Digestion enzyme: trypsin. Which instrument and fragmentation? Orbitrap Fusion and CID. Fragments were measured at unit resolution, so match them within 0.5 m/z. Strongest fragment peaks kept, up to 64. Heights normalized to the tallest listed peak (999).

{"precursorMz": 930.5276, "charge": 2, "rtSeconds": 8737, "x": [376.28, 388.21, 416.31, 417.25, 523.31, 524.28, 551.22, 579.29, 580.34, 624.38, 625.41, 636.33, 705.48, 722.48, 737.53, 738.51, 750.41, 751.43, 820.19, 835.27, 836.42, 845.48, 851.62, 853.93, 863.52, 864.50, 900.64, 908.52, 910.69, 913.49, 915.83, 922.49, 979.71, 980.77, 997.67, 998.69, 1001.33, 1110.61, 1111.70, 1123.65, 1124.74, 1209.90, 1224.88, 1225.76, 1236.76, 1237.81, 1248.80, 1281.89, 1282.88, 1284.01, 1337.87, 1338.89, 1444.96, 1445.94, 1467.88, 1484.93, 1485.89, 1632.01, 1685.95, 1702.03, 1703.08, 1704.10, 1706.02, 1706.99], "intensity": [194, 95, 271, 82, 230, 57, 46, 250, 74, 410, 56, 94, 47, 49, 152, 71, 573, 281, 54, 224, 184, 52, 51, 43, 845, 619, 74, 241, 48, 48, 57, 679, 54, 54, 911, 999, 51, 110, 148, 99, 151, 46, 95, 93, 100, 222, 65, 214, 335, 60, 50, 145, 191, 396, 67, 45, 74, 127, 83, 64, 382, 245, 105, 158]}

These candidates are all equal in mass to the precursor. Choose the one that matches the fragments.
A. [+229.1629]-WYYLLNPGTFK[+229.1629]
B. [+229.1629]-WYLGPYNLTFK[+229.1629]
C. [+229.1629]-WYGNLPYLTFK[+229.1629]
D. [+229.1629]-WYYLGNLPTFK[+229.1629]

[+229.1629]-WYGNLPYLTFK[+229.1629], option C.

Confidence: 0.99
Fragment ions: [(376.28, "y(1)+"), (388.21, "a(1)+"), (416.31, "b(1)+"), (417.25, "b(1)+ M+1"), (523.31, "y(2)+"), (524.28, "y(2)+ M+1"), (551.22, "a(2)+"), (579.29, "b(2)+"), (580.34, "b(2)+ M+1"), (624.38, "y(3)+"), (625.41, "y(3)+ M+1"), (636.33, "b(3)+"), (722.48, "a(4)+"), (737.53, "y(4)+"), (738.51, "y(4)+ M+1"), (750.41, "b(4)+"), (751.43, "b(4)+ M+1"), (845.48, "b(5)-H2O+"), (863.52, "b(5)+"), (900.64, "y(5)+"), (922.49, "precursor-NH3++"), (979.71, "y(6)-H2O+"), (997.67, "y(6)+"), (1110.61, "y(7)+"), (1123.65, "b(7)+"), (1224.88, "y(8)+"), (1225.76, "y(8)+ M+1"), (1236.76, "b(8)+"), (1281.89, "y(9)+"), (1337.87, "b(9)+"), (1444.96, "y(10)+"), (1467.88, "b(10)-NH3+"), (1484.93, "b(10)+")]